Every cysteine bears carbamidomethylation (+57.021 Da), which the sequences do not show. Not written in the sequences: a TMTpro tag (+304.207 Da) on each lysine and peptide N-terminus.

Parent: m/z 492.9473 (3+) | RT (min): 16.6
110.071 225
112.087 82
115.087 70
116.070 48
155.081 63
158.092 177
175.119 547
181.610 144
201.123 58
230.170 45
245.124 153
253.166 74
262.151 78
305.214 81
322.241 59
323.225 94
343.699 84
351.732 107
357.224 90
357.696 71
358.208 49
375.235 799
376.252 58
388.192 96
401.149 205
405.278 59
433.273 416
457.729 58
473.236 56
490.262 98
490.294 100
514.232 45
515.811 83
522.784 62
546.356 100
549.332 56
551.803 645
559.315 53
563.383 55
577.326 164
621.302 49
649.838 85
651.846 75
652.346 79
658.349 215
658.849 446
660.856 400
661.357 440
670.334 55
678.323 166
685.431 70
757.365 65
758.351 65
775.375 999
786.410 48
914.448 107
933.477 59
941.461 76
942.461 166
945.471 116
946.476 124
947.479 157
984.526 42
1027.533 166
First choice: QLRPGMDLSR - confident
Modified residues: only the fixed ones
Precursor mass error: -0.2 ppm
Backbone bonds with an ion: 9 of 9
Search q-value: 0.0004
Protein's organism: Homo sapiens
Marked peaks:
110.071 225 n/a
112.087 82 Imm-R-NH3
115.087 70 n/a
116.070 48 n/a
155.081 63 int. PG
158.092 177 y1-NH3
175.119 547 y1
181.610 144 n/a
201.123 58 int. LS
230.170 45 n/a
245.124 153 y2-NH3
253.166 74 n/a
262.151 78 y2
305.214 81 whole tag
322.241 59 n/a
323.225 94 n/a
343.699 84 n/a
351.732 107 b3^2+
357.224 90 y3-H2O
357.696 71 n/a
358.208 49 y3-NH3
375.235 799 y3
376.252 58 n/a
388.192 96 y7^2+
401.149 205 int. PGMD
405.278 59 a1
433.273 416 b1
457.729 58 y8-NH3^2+
473.236 56 y4-NH3
490.262 98 y4
490.294 100 n/a
514.232 45 int. PGMDL
515.811 83 n/a
522.784 62 y9^2+
546.356 100 b2
549.332 56 n/a
551.803 645 b7^2+
559.315 53 n/a
563.383 55 n/a
577.326 164 n/a
621.302 49 y5
649.838 85 n/a
651.846 75 n/a
652.346 79 n/a
658.349 215 n/a
658.849 446 n/a
660.856 400 n/a
661.357 440 n/a
670.334 55 n/a
678.323 166 y6
685.431 70 b3-NH3
757.365 65 y7-H2O
758.351 65 y7-NH3
775.375 999 y7
786.410 48 n/a
914.448 107 y8-NH3
933.477 59 n/a
941.461 76 n/a
942.461 166 n/a
945.471 116 n/a
946.476 124 n/a
947.479 157 n/a
984.526 42 n/a
1027.533 166 y9-NH3

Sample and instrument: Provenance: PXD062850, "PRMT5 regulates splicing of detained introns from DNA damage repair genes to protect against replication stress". The sample was prepared from Homo sapiens. Recorded for this sample: material: Merkel cell carcinoma cells. The protein sample was treated with trypsin for digestion. Fragmentation by HCD; spectra measured on Orbitrap Eclipse.